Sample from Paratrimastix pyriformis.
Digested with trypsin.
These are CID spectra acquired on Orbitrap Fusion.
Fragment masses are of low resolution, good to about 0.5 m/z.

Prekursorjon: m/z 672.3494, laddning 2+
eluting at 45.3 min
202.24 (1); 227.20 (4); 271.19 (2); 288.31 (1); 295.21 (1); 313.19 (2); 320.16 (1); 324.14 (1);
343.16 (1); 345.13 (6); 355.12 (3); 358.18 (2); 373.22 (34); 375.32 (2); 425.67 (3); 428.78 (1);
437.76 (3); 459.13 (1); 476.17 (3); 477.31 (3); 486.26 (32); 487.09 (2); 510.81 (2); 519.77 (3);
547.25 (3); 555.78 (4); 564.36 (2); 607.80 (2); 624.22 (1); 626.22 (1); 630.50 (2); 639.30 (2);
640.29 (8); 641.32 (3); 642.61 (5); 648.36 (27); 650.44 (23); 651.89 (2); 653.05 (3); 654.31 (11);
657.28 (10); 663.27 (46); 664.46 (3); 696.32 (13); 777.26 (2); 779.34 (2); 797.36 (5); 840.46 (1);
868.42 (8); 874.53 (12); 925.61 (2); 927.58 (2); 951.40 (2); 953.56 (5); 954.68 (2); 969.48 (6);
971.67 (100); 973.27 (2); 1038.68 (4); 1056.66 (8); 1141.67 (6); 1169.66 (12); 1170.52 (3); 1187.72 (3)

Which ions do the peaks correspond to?
971.67 → y9
663.27 → parent-H2O++
373.22 → b3
486.26 → y9++
648.36 → y6
696.32 → b6
1169.66 → b11
874.53 → y8
1056.66 → b10
868.42 → b8
1141.67 → a11
969.48 → b9
345.13 → a3
953.56 → y9-H2O
797.36 → b7
547.25 → y5
355.12 → b3-H2O
437.76 → y8++
1170.52 → b11 isotope
954.68 → y9-H2O isotope
779.34 → b7-H2O
564.36 → y10++
607.80 → y11++

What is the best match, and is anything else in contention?
(+42.01)-SSRPPETATSLR
Certainty: 0.99

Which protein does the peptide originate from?
Kinesin-associated protein 3 (PAPYR_283, A0ABQ8UZ41), residues 2 to 13.